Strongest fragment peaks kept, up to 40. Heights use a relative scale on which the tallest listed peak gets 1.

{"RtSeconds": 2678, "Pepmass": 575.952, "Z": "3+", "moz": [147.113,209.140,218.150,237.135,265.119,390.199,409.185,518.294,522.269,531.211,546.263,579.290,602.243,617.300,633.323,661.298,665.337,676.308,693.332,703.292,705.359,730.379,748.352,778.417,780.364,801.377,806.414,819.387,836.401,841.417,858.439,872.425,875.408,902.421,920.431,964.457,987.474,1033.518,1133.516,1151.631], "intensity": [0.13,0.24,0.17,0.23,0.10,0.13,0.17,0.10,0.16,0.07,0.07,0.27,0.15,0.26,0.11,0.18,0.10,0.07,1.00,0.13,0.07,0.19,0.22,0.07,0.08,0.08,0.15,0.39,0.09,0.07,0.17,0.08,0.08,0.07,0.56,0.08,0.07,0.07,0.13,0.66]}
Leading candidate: HVGDLGNITADDKGN[Deamidated]AK
Certainty: good, 95%
Other candidates: none found
Theoretical neutral mass: 1724.8329 Da
Explained intensity: 62%
Backbone bonds with an ion: 13 of 16
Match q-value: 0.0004
Protein: Superoxide dismutase copper/zinc binding domain-containing protein (g.35013, A0A1B6FBH4)
Position in protein: 44-60
Neutral mass: 1724.834 Da
Labelled peaks: 693.332 is b7, 920.431 is y9, 819.387 is y8, 579.290 is b6, 209.140 is a2, 237.135 is b2, 748.352 is y7, 218.150 is y2, 409.185 is b4, 522.269 is b5, 806.414 is b8, 147.113 is y1, 390.199 is y4, 633.323 is y6, 665.337 is a7, 518.294 is y5, 801.377 is y8-H2O, 902.421 is y9-H2O, 676.308 is b7-NH3, 778.417 is a8, 1033.518 is y10

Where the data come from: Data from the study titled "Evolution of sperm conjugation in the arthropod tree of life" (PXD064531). Conditions of this sample: organism: Cuerna striata; material: spermatostyles (pooled from several males); extract: SDS-PAGE gel slice, in-gel tryptic digest; fraction: gel slice 4. The digestion used trypsin. Acquisition was done on Orbitrap Fusion Lumos.